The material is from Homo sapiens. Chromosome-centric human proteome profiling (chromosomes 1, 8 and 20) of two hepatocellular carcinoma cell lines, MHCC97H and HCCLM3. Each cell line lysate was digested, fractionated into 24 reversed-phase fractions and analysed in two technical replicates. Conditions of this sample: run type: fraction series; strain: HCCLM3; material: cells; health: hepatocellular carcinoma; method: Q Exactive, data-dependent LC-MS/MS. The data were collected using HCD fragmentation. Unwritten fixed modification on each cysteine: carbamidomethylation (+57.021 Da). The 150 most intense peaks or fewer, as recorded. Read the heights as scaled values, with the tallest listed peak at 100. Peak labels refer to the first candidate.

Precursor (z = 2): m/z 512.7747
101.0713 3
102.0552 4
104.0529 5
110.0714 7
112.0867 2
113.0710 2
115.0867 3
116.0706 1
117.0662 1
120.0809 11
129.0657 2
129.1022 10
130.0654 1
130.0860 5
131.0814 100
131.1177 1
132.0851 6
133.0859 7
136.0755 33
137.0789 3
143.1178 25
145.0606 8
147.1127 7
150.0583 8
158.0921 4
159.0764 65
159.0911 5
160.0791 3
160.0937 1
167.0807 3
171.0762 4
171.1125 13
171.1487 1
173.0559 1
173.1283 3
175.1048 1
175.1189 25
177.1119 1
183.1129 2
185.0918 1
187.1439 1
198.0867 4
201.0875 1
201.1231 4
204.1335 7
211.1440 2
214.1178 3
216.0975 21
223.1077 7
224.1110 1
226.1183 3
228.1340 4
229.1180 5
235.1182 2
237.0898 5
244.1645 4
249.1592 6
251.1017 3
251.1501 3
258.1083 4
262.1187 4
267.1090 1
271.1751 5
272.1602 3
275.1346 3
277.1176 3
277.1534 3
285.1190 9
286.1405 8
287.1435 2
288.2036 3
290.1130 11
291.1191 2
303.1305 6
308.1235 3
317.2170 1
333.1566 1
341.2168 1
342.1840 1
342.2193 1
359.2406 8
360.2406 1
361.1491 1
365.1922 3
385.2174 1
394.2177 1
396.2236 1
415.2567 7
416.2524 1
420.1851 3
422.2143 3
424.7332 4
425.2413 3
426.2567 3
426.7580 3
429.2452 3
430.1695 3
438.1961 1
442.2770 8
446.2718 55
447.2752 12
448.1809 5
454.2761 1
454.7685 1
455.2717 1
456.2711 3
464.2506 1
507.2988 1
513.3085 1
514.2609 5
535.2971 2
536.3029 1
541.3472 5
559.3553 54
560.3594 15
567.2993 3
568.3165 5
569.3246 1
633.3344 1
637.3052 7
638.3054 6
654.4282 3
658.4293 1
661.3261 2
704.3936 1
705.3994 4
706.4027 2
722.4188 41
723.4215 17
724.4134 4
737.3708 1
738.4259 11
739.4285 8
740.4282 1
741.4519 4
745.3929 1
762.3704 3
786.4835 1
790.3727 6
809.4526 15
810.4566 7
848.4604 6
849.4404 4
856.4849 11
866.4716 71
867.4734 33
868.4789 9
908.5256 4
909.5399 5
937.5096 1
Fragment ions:
* 175.1189 = y(1)
* 288.2036 = y(2)
* 359.2406 = y(3)
* 446.2718 = y(4)
* 559.3553 = y(5)
* 722.4188 = y(6)
* 809.4526 = y(7)
* 866.4716 = y(8)
* 937.5096 = y(9)
* 159.0764 = b(2)
* 216.0975 = b(3)
* 303.1305 = b(4)
* 158.0921 = y(1)-NH3
* 271.1751 = y(2)-NH3
* 429.2452 = y(4)-NH3
* 541.3472 = y(5)-H2O
* 705.3994 = y(6)-NH3
* 396.2236 = y(7)-H2O(2+)
* 848.4604 = y(8)-H2O
* 849.4404 = y(8)-NH3
* 424.7332 = y(8)-H2O(2+)
* 198.0867 = b(3)-H2O
* 285.1190 = b(4)-H2O
* 448.1809 = b(5)-H2O
* 131.0814 = a(2)
* 275.1346 = a(4)
* 101.0713 = int. AG-CO
* 117.0662 = int. GS-CO
* 129.0657 = int. AG
* 145.0606 = int. GS
* 173.1283 = int. IS-CO
* 183.1129 = int. IS-H2O
* 201.1231 = int. IS
* 223.1077 = int. SY-CO
* 249.1592 = int. YI-CO
* 251.1017 = int. SY
* 272.1602 = int. ISA
* 277.1534 = int. YI
* 290.1130 = int. GSY-H2O
* 308.1235 = int. GSY
* 112.0867 = imm. R-NH3
* 136.0755 = imm. Y
* 132.0851 = a(2) iso1
* 137.0789 = imm. Y iso1
* 160.0791 = b(2) iso1
* 224.1110 = int. SY-CO iso1
* 291.1191 = int. GSY-H2O iso1
* 360.2406 = y(3) iso1
* 447.2752 = y(4) iso1
* 560.3594 = y(5) iso1
* 706.4027 = y(6)-NH3 iso1
* 723.4215 = y(6) iso1
* 810.4566 = y(7) iso1
* 867.4734 = y(8) iso1
* 868.4789 = y(8) iso2
ID: SAGSYISALR (99%)
PTMs: none
Monoisotopic mass: 1023.5349 Da
Precursor mass error: -0.1 ppm
Intensity explained: 68%
Backbone bonds with an ion: 9 of 9
Species: Homo sapiens
Precursor neutral mass: 1023.535 Da